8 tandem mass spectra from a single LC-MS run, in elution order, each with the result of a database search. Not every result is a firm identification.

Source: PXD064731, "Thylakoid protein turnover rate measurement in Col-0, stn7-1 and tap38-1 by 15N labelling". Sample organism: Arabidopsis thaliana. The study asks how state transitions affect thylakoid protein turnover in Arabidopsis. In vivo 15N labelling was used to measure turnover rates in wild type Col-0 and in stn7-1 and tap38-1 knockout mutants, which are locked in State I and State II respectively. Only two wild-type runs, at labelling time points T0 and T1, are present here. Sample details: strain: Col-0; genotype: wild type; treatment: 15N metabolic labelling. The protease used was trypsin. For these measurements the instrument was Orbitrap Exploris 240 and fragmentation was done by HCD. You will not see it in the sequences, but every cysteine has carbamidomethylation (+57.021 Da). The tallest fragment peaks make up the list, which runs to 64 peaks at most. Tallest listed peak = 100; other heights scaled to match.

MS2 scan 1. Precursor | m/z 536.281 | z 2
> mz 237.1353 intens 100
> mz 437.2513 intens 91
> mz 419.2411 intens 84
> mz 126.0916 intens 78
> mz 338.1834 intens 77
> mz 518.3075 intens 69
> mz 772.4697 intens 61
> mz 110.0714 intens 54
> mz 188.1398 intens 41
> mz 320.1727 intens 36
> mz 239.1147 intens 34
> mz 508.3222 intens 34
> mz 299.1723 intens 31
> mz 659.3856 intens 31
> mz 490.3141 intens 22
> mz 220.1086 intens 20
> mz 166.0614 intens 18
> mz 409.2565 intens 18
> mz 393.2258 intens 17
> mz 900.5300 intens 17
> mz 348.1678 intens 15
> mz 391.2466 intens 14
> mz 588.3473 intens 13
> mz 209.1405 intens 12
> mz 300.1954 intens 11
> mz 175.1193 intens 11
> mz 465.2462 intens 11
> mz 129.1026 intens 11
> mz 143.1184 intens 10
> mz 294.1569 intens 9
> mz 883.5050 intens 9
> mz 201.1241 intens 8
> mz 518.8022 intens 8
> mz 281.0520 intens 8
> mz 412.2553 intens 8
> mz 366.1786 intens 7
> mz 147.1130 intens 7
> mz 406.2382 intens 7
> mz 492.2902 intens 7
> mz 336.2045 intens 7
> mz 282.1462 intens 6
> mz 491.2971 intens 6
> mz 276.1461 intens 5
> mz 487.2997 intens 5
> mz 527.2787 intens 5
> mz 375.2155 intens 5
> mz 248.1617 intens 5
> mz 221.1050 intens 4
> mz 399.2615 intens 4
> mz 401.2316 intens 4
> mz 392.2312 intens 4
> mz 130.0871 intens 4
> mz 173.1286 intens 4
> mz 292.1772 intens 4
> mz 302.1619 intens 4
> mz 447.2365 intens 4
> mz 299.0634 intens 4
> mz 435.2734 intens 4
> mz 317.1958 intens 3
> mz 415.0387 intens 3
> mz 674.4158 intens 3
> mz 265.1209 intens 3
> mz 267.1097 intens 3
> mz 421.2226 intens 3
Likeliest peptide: EMHEALLTK (probable, 90%)
Formula: C46H78N12O15S | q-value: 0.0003 | Source protein: Protein PLASTID TRANSCRIPTIONALLY ACTIVE 12, chloroplastic (PTAC12, F4IHY7)
Fragment annotation: {"immonium H": 110.0714, "y1-H2O": 129.1026, "y1-NH3": 130.0871, "y1": 147.1130, "y2": 248.1617, "y7(2+)": 406.2382, "prec-H2O(2+)": 527.2787, "y6": 674.4158}

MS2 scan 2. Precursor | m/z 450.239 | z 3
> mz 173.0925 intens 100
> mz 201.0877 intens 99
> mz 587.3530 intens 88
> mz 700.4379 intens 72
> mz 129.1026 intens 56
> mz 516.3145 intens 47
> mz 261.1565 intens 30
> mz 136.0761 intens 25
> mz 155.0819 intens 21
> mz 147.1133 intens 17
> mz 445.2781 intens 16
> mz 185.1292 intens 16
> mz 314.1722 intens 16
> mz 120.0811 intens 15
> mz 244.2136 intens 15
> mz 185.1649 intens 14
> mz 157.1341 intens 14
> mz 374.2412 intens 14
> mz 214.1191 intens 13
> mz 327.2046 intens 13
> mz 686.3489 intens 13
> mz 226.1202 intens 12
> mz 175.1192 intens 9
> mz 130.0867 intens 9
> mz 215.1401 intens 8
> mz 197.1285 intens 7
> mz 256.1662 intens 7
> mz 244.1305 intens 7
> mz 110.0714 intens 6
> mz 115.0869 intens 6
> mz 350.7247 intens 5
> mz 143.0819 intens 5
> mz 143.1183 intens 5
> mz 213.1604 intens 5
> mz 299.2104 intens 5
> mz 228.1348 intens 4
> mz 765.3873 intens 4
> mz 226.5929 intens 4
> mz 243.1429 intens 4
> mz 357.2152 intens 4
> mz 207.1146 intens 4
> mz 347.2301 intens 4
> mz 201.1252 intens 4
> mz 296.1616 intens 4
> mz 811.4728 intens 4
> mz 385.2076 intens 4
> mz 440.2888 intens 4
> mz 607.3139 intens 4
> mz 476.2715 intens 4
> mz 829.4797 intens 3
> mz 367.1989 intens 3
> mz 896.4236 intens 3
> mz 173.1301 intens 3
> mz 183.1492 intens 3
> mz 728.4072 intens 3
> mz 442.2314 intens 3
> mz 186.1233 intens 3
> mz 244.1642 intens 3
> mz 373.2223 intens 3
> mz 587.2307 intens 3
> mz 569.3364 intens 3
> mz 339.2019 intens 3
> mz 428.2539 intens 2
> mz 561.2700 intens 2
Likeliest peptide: VKPQMGTMESLK (probable, 90%)
Formula: C57H101N15O18S2 | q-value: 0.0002
Fragment annotation: {"y1-H2O": 129.1026, "y1-NH3": 130.0867, "y1": 147.1133, "y3": 347.2301, "y4": 476.2715, "y10(2+)": 561.2700, "y5": 607.3139, "y7": 765.3873, "y8": 896.4236}
Likely co-fragmented peptide: AEIAAALNK (2+), giving b2 201.0877, y2 261.1565, b3 314.1722, y3 374.2412, b4 385.2076, y4 445.2781, y5 516.3145, y6 587.3530, y7 700.4379, y8 829.4797

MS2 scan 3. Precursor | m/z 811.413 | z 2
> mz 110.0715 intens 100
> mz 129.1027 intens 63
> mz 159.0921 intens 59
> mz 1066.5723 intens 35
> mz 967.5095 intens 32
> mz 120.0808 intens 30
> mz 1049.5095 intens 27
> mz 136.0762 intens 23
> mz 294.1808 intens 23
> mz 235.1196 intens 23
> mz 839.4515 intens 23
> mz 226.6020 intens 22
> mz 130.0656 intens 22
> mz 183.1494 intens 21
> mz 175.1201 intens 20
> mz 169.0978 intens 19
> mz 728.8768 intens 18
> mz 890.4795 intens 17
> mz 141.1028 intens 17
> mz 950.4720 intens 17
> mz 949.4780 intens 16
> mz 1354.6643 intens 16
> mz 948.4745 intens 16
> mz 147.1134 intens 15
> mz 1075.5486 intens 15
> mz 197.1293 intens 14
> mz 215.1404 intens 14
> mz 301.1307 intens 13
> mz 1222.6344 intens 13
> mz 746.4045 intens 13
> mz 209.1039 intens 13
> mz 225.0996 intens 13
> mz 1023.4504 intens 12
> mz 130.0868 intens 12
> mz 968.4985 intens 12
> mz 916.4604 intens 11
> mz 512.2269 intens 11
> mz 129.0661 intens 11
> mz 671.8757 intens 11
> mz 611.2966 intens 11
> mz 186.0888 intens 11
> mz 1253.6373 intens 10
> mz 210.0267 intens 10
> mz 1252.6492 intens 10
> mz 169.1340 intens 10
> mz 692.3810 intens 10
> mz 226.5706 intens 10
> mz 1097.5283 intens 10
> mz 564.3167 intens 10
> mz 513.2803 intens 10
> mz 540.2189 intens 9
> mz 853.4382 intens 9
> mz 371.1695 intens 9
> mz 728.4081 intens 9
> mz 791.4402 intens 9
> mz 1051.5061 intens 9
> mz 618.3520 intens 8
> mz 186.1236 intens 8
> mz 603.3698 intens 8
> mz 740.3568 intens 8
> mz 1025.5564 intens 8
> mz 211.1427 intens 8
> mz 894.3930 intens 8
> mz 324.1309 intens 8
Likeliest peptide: APVTGVEGSLSGCLFK (probable, 90%)
Formula: C71H116N18O23S | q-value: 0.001
Fragment annotation: {"immonium F": 120.0808, "y1-H2O": 129.1027, "y1-NH3": 130.0868, "a2": 141.1028, "y1": 147.1134, "b2": 169.0978, "y2": 294.1808, "y9-H2O": 950.4720, "y9": 968.4985, "y10": 1097.5283, "y12": 1253.6373, "y13": 1354.6643}

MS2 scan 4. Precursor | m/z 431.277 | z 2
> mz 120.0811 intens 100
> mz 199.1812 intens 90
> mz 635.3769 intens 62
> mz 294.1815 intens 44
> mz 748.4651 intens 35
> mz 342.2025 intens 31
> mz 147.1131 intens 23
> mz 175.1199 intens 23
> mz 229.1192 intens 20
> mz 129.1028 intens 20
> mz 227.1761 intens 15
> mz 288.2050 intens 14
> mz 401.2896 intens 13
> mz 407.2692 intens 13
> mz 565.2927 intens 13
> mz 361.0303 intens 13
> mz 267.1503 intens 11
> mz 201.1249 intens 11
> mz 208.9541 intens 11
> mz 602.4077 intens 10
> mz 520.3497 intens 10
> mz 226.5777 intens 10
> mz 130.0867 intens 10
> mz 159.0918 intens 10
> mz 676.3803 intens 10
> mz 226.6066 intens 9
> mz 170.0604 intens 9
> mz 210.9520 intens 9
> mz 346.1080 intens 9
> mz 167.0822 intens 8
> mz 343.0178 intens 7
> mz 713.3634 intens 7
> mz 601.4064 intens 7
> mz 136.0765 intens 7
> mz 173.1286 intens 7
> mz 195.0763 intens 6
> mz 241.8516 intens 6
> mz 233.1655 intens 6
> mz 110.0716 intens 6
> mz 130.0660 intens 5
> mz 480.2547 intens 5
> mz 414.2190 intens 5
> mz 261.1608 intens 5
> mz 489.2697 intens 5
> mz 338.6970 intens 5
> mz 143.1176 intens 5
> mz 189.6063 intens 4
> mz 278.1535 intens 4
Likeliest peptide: LLDILFK (uncertain, 50%) or ILDIIFK (uncertain, 50%)
Fragment annotation for the first candidate: {"immonium F": 120.0811, "y1-H2O": 129.1028, "y1-NH3": 130.0867, "y1": 147.1131, "a2": 199.1812, "internal LD-CO": 201.1249, "b2": 227.1761, "internal LD": 229.1192, "internal LF-CO": 233.1655, "internal LF": 261.1608, "y2": 294.1815, "b3": 342.2025, "y3": 407.2692, "internal DILF": 489.2697, "y4": 520.3497, "y5": 635.3769, "y6": 748.4651}

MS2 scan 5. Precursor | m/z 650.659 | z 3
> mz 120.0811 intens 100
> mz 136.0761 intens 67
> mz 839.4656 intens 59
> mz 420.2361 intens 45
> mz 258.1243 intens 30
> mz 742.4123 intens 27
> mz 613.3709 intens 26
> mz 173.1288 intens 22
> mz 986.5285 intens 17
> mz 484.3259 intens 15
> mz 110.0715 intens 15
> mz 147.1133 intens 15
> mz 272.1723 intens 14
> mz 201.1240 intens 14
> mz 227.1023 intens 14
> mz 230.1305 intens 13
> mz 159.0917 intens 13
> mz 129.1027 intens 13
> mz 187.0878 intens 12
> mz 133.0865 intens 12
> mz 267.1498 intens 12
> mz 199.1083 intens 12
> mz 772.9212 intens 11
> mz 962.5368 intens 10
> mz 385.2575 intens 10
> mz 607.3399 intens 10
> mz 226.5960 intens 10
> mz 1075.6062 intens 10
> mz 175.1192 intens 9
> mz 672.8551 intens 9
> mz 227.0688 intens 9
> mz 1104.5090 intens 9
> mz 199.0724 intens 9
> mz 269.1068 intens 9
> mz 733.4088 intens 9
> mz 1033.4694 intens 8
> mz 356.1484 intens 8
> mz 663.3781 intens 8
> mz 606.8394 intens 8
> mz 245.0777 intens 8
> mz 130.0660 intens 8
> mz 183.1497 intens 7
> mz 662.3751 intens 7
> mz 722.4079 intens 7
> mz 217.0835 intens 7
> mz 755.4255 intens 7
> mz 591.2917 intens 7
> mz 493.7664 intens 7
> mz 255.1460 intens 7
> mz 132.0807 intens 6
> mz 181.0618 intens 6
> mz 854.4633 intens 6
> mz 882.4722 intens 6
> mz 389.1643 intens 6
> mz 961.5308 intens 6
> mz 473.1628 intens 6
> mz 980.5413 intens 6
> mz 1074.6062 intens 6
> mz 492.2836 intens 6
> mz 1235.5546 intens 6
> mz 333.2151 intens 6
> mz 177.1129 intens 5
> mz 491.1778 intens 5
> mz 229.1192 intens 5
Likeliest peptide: EDYTVMHLDLASLESVK (probable, 90%)
Formula: C85H136N20O30S | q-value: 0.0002
Fragment annotation: {"immonium H": 110.0715, "y1-H2O": 129.1027, "immonium Y": 136.0761, "y1": 147.1133, "a2": 217.0835, "b2-H2O": 227.0688, "b2": 245.0777, "y3": 333.2151, "b4-H2O": 491.1778, "y6": 662.3751, "y7": 733.4088, "y9": 961.5308, "y10": 1074.6062}

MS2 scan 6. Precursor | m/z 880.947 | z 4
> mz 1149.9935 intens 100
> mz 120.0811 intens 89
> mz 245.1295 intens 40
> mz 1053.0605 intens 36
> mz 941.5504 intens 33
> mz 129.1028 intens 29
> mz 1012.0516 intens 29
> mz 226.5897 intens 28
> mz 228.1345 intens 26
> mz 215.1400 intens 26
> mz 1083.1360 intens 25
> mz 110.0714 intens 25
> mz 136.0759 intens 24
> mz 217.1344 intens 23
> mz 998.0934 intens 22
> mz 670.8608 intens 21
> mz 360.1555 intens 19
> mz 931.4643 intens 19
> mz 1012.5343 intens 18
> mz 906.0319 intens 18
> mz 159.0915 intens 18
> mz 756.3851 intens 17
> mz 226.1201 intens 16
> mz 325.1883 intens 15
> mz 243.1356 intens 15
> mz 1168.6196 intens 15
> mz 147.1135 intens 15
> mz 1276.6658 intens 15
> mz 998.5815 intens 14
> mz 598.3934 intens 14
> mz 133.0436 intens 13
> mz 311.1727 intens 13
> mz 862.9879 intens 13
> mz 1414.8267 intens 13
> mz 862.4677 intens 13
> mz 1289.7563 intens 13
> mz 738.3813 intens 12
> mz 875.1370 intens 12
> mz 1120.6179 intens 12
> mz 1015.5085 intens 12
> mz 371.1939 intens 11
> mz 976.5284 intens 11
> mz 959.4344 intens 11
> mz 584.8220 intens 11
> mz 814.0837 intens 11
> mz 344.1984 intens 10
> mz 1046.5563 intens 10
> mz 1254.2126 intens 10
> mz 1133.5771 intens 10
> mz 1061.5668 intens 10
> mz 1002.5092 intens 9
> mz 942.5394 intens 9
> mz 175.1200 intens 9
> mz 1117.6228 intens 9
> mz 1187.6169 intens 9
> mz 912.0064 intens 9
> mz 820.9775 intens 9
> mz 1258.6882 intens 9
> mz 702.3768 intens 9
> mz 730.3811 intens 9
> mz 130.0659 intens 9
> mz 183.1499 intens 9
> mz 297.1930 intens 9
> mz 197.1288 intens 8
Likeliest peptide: ELVDDLAMQVAACPQVEYLVTEDVSEEIVKK (uncertain, 60%)
Fragment annotation: {"y1-H2O": 129.1028, "immonium C(cam)": 133.0436, "immonium Y": 136.0759, "y1": 147.1135, "a2": 215.1400, "b2": 243.1356, "y5-H2O": 598.3934, "y18(3+)": 702.3768, "b7": 756.3851, "y18(2+)": 1053.0605, "y11": 1276.6658}

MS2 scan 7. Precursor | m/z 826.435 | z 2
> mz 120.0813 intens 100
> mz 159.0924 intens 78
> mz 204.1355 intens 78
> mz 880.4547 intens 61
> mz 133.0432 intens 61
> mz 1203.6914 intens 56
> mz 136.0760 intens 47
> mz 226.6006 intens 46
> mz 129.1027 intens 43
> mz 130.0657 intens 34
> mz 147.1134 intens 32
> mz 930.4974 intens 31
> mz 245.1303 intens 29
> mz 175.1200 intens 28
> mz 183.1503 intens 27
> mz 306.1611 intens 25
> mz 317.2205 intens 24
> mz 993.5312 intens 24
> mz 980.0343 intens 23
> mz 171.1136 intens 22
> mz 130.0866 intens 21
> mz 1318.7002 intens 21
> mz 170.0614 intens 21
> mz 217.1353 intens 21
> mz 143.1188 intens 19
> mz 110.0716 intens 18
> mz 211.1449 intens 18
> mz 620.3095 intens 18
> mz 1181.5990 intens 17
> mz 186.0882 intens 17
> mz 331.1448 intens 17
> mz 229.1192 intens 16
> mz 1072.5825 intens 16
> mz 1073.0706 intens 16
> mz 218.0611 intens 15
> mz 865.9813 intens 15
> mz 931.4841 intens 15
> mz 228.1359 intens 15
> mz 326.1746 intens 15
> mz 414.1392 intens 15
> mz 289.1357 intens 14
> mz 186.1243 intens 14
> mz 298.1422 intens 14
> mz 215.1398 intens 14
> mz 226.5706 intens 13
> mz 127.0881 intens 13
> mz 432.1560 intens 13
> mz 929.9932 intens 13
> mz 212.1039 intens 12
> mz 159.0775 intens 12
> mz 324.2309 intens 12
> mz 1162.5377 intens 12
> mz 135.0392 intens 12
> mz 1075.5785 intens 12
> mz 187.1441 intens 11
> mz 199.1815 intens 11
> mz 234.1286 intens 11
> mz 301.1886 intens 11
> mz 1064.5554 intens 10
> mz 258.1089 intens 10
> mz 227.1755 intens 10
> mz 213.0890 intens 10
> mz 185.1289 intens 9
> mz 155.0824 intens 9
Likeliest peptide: WFDPLIFLSQTER (secure, 99%)
Formula: C79H114N18O21 | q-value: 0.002
Fragment annotation: {"immonium F": 120.0813, "immonium W": 159.0924, "y1": 175.1200, "a2": 306.1611, "internal PLI": 324.2309, "internal DPL": 326.1746, "y5": 620.3095, "y7": 880.4547, "y8": 993.5312, "y10": 1203.6914, "y11": 1318.7002}

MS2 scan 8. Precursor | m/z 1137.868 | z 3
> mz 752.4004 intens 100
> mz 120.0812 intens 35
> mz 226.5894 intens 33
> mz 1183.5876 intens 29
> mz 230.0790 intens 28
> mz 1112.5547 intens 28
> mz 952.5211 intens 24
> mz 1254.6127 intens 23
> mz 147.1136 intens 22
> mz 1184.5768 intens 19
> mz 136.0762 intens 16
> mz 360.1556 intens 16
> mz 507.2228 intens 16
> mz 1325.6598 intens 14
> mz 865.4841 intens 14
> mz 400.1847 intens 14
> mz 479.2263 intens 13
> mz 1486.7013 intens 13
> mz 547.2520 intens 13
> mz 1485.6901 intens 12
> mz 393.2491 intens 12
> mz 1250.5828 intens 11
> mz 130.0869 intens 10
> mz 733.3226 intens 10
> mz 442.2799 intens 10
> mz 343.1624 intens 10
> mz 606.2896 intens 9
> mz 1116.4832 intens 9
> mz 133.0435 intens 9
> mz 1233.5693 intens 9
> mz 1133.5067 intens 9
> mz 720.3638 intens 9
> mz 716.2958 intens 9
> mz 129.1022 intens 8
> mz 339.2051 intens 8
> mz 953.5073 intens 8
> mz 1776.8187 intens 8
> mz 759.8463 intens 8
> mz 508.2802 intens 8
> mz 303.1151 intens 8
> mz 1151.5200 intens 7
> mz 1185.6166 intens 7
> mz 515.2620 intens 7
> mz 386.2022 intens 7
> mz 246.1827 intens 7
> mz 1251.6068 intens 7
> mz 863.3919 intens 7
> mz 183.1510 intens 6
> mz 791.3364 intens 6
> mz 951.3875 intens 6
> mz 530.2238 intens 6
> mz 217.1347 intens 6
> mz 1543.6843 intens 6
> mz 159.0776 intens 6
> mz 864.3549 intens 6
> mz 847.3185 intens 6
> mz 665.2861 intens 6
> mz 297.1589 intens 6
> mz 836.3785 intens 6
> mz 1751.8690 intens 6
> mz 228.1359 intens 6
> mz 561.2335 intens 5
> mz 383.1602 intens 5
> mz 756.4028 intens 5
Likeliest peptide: DNLGFGEMSTVVGASAVSGFCAAACSLPFDFVK (secure, 99%)
Formula: C150H227N37O48S3 | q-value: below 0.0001
Fragment annotation: {"immonium F": 120.0812, "y1-H2O": 129.1022, "y1-NH3": 130.0869, "immonium C(cam)": 133.0435, "y1": 147.1136, "internal AS": 159.0776, "internal NL": 228.1359, "b2": 230.0790, "y2": 246.1827, "internal CAA": 303.1151, "b3": 343.1624, "internal PFD": 360.1556, "b4-NH3": 383.1602, "y3": 393.2491, "b4": 400.1847, "internal PFDF": 507.2228, "y4": 508.2802, "b5-NH3": 530.2238, "b5": 547.2520, "b7-NH3": 716.2958, "b7": 733.3226, "y6": 752.4004, "y15-H2O(2+)": 836.3785, "b8": 864.3549, "y7": 865.4841, "b9": 951.3875, "y8": 952.5211, "y9": 1112.5547, "b11-H2O": 1133.5067, "b11": 1151.5200, "y10": 1183.5876, "b12-NH3": 1233.5693, "b12": 1250.5828, "y11": 1254.6127, "y12": 1325.6598, "y13": 1485.6901, "y13 iso1": 1486.7013, "y16": 1776.8187}